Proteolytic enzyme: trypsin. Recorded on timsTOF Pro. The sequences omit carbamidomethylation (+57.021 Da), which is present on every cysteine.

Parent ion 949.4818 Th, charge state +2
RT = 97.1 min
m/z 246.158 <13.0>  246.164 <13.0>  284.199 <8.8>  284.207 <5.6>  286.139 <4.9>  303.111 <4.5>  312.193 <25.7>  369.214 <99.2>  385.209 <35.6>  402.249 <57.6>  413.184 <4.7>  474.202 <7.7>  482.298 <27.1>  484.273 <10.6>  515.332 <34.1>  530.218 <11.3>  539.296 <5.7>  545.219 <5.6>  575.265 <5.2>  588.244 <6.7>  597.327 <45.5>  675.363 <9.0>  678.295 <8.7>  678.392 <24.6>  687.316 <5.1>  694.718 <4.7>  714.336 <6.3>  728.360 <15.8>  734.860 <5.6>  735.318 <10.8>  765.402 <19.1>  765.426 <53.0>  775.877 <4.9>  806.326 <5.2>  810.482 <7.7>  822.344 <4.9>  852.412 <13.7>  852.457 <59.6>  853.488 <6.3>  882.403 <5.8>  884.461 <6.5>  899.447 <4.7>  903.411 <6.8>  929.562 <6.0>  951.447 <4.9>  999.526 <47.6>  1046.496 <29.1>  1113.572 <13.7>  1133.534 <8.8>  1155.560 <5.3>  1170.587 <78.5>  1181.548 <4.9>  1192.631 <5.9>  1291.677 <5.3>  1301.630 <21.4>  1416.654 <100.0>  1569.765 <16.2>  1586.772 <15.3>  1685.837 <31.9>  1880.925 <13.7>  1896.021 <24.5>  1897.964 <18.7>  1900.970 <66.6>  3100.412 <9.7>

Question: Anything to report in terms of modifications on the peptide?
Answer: Yes. On the peptide: acetylation on the N-terminus.

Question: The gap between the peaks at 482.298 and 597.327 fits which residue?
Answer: The interval measures 115.029 and matches aspartate (D), residue mass 115.027.

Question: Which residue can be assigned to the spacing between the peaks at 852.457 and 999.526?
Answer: Gap of 147.069 observed, consistent with residue mass 147.068 for phenylalanine (F).

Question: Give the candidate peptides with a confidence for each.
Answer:
1. (+42.01)-AVVGLDMGNFSSYIGVAR [99%]

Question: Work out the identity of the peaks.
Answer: 246.158 y2+, 402.249 y4+, 515.332 y5+, 678.392 y6+, 765.426 y7+, 852.457 y8+, 999.526 y9+, 1113.572 y10+, 1170.587 y11+, 1301.630 y12+, 1416.654 y13+, 1586.772 y15+, 1685.837 y16+, 312.193 b3+, 369.214 b4+, 482.298 b5+, 597.327 b6+, 728.360 b7+, 1046.496 b10+, 1133.534 b11+, 882.403 b9-NH3+, 284.199 a3+, 286.139 int. GLD, 303.111 int. MGN, 385.209 int. VGLD